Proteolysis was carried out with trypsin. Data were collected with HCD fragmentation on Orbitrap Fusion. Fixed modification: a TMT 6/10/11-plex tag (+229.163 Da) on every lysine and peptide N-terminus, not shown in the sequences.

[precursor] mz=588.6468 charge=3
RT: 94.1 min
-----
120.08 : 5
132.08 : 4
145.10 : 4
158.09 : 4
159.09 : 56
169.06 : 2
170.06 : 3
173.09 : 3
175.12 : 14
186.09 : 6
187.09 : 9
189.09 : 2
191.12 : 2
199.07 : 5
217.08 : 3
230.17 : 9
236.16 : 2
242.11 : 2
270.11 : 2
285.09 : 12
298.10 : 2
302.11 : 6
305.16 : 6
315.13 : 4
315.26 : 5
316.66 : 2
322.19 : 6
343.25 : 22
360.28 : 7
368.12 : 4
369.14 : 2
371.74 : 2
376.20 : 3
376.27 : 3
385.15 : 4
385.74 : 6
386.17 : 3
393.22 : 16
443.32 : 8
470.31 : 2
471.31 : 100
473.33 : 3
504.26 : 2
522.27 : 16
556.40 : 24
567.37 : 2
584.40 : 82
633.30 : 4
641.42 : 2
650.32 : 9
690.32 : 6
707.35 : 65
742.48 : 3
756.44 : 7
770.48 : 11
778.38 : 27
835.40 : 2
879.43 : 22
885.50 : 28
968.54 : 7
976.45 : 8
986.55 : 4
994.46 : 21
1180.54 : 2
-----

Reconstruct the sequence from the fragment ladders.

The 3+ precursor ion, m/z 588.6468, has neutral mass 1762.919 Da.

Here is the y series, read from the C-terminus and starting from water plus a proton (19.018):
y1 175.12: +156.10 = R
y2 322.19: +147.07 = F
y3 393.22: +71.03 = A
y4 522.27: +129.05 = E
y5 650.32: +128.05 = Q
y6 707.35: +57.03 = G
y7 778.38: +71.03 = A
y8 879.43: +101.05 = T
y9 994.46: +115.03 = D
y10 1180.54: +186.08 = W
How far from the last y ion to MH+? 583.39 = an open gap

b series (read from the N-terminus; start 1.007, a proton):
b1 343.25: +342.24 = L/I with the terminal +229.16
b2 471.31: +128.06 = Q
b3 584.40: +113.09 = L/I
b4 770.48: +186.08 = W
b5 885.50: +115.02 = D
b6 986.55: +101.05 = T

Sequence matched: LQIWDTAGQEAFR (theoretical mass 1762.921 Da). Telling L from I takes more than these masses.

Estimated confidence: 99%
Assignments: 175.12 = y1 | 322.19 = y2 | 393.22 = y3 | 522.27 = y4 | 650.32 = y5 | 707.35 = y6 | 778.38 = y7 | 879.43 = y8 | 994.46 = y9 | 1180.54 = y10 | 343.25 = b1 | 471.31 = b2 | 584.40 = b3 | 770.48 = b4 | 885.50 = b5 | 986.55 = b6 | 158.09 = y1-NH3 | 305.16 = y2-NH3 | 376.20 = y3-NH3 | 504.26 = y4-H2O | 633.30 = y5-NH3 | 316.66 = y5-H2O++ | 690.32 = y6-NH3 | 976.45 = y9-H2O | 567.37 = b3-NH3 | 968.54 = b6-H2O | 315.26 = a1 | 443.32 = a2 | 556.40 = a3 | 742.48 = a4 | 145.10 = int. TA-CO | 173.09 = int. TA | 186.09 = int. GQ | 189.09 = int. DT-CO | 199.07 = int. DT-H2O | 217.08 = int. DT | 302.11 = int. WD | 315.13 = int. GQE | 386.17 = int. AGQE | 120.08 = imm(F) | 159.09 = imm(W) | 230.17 = cleaved tag